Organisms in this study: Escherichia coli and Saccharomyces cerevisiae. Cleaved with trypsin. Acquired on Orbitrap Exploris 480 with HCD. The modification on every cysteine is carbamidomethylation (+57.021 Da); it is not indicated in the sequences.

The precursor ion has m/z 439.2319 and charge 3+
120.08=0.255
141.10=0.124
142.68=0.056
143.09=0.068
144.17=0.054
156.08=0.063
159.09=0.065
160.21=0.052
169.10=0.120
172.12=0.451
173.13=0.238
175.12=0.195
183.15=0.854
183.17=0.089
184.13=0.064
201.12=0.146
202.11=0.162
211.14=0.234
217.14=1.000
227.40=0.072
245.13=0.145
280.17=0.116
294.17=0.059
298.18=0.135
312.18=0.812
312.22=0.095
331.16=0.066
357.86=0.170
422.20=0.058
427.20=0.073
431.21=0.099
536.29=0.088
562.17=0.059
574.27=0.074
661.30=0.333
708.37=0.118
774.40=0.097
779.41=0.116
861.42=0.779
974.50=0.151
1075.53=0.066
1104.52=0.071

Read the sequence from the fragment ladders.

With a charge of 3+, the precursor at m/z 439.2319 amounts to 1314.674 Da as a neutral molecule.

y series from the C-terminal end, starting value H2O + H+ (19.018):
y1 175.12: +156.10 = R
y2 312.18: +137.06 = H
y3 427.20: +115.02 = D
y4 574.27: +147.07 = F
y5 661.30: +87.03 = S
y6 774.40: +113.10 = L/I
y7 861.42: +87.02 = S
y8 974.50: +113.08 = L/I
Step from the final y ion to the whole peptide (MH+): 341.18 = a gap, left open

What the steps support is <gap 341.18>LSLSFDHR; they leave the rest open. L = Leu or Ile.

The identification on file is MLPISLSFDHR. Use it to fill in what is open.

The gap of 341.18 is MLP, calculated 341.177.
Whole peptide: calculated 1314.675 Da, measured 1314.674.

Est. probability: 99%
Annotation: {"y1": 175.12, "y2": 312.18, "y3": 427.20, "y4": 574.27, "y5": 661.30, "y5^2": 331.16, "y6": 774.40, "y7": 861.42, "y7^2": 431.21, "y8": 974.50, "y9^2": 536.29, "y9^3": 357.86, "b2": 245.13, "y2-H2O": 294.17, "a2": 217.14, "int(IS-CO)": 173.13, "int(LP-CO)": 183.15, "int(IS)": 201.12, "int(LP)": 211.14, "int(PIS-H2O)": 280.17, "int(PIS)": 298.18, "imm F": 120.08}